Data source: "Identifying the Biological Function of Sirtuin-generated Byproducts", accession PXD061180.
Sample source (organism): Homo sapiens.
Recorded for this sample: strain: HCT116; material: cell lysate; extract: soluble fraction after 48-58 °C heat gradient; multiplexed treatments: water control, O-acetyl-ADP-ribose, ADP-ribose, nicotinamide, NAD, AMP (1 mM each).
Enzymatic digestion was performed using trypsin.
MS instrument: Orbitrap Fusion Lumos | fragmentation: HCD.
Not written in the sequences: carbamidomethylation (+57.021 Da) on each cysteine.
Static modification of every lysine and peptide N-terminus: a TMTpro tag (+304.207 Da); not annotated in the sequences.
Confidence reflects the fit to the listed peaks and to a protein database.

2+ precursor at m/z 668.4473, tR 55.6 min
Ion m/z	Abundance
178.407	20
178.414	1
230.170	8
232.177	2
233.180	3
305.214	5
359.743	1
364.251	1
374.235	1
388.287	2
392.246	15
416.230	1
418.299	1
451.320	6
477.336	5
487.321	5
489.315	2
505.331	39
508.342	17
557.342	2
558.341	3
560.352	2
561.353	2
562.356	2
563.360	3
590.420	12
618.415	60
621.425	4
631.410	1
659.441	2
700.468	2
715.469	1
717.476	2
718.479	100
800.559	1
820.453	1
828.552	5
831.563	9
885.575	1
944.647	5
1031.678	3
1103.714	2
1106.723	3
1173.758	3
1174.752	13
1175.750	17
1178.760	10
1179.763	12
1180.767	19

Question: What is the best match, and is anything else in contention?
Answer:
1. SLIPLGK, 0.95

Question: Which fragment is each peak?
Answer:
  451.32 y1 +K
  508.34 y2 +G
  621.43 y3 +L
  718.48 y4 +P
  359.74 y4^2
  831.56 y5 +I
  944.65 y6 +L
  392.25 b1 +S
  505.33 b2 +L
  618.42 b3 +I
  715.47 b4 +P
  828.55 b5 +L
  885.58 b6 +G
  700.47 y4-18
  487.32 b2-18
  364.25 a1
  477.34 a2
  590.42 a3
  800.56 a5
  659.44 precursor-18^2
  305.21 intact tag

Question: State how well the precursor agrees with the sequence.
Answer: Theoretical m/z 668.4464; mass error +1.3 ppm.